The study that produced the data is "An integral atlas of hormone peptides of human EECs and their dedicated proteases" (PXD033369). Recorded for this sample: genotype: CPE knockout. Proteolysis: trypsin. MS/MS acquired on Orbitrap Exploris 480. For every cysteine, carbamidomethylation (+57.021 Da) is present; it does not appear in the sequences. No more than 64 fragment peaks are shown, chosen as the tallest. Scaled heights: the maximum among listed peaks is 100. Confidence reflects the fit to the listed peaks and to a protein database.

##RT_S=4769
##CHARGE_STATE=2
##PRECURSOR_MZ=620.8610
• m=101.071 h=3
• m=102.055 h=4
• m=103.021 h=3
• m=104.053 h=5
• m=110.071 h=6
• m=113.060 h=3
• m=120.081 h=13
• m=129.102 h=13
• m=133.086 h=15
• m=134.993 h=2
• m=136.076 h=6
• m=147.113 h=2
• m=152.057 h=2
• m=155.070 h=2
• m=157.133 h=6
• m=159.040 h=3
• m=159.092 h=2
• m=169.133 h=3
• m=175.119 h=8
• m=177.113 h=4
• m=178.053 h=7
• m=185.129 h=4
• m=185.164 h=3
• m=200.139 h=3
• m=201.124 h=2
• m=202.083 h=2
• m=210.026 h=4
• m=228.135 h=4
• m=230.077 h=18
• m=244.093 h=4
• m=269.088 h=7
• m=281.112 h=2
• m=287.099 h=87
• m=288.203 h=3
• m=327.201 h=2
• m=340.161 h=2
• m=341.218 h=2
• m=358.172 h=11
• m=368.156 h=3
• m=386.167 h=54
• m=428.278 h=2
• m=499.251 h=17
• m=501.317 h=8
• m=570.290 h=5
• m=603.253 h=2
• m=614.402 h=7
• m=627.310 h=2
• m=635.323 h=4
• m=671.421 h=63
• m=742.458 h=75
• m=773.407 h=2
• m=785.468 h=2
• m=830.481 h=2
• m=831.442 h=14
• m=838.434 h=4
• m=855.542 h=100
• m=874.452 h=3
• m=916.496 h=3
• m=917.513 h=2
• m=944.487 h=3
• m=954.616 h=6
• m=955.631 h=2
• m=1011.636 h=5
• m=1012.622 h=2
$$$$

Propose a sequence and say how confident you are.
- (carb)-DAGVIAGLNVLR (prob. 0.85)

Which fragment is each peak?
* 855.542 = y_8
* 287.099 = b_3
* 742.458 = y_7
* 671.421 = y_6
* 386.167 = b_4
* 230.077 = b_2
* 499.251 = b_5
* 358.172 = a_4
* 501.317 = y_4
* 175.119 = y_1
* 614.402 = y_5
* 269.088 = b_3-H2O
* 157.133 = internal IA-CO
* 954.616 = y_9
* 1011.636 = y_10
* 570.290 = b_6
* 185.129 = internal IA
* 228.135 = internal LN
* 288.203 = y_2
* 200.139 = internal LN-CO
* 159.040 = b_1
* 368.156 = b_4-H2O
* 428.278 = y_8^2+
* 627.310 = b_7
* 202.083 = a_2
* 341.218 = internal AGVI
* 327.201 = internal LNV

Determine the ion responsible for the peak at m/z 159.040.
The peak at m/z 159.040 is b_1: the first residue (D), charge 1+.

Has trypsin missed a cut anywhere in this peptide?
Zero.